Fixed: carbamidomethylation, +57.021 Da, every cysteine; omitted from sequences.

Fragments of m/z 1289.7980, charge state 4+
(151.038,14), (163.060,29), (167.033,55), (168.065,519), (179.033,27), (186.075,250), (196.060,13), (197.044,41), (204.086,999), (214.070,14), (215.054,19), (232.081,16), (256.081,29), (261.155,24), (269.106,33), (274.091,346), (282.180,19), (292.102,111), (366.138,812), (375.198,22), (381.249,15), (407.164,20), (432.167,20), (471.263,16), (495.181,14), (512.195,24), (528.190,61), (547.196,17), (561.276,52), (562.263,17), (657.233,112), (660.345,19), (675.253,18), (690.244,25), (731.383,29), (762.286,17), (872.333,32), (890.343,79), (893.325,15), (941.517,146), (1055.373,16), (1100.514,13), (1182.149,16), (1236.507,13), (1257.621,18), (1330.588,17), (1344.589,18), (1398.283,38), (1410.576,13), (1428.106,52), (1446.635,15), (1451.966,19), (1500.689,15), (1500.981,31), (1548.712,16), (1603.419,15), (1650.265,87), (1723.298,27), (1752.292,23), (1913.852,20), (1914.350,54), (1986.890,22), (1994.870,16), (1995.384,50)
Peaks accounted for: 261.155 y3, 375.198 y4, 561.276 y5, 660.345 y6, 731.383 y7, 941.517 y9, 471.263 y9(2+), 269.106 b2, 432.167 b3, 547.196 b4, 675.253 b5, 762.286 b6, 890.343 b7, 1410.576 b11, 872.333 b7-H2O, 168.065 oxonium HexNAc-2H2O, 186.075 oxonium HexNAc-H2O, 204.086 oxonium HexNAc, 274.091 oxonium NeuAc-H2O, 292.102 oxonium NeuAc, 366.138 oxonium HexHexNAc, 512.195 oxonium HexHexNAcFuc, 528.190 oxonium Hex2HexNAc, 657.233 oxonium HexHexNAcNeuAc, 1100.514 Y1(3+), 1548.712 Y0(2+), 1650.265 Y1(2+), 1723.298 Y1+Fuc(2+), 1913.852 Y4(2+), 1994.870 Y5(2+), 282.180 internal PIA, 381.249 internal VPIA, 1914.350 Y4(2+) M+1, 1995.384 Y5(2+) M+1
Matches:
#1 MHYDQSQPPYYN(HexNAc4Hex5Fuc1NeuAc1)VTAM(ox)NVPIAVWNGGK, probability 0.90
Modifications: an N-glycan of composition HexNAc4Hex5Fuc1NeuAc1 on N12 and oxidation on M16
Precursor mass error: +0.2 ppm
Matched intensity: 86%
Bond coverage: 13 of 26
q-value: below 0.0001
Neutral mass: 5155.163 Da

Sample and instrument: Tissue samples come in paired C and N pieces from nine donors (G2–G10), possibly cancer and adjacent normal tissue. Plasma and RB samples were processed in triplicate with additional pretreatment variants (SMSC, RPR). Proteolysis: trypsin. Fragmentation was carried out by HCD.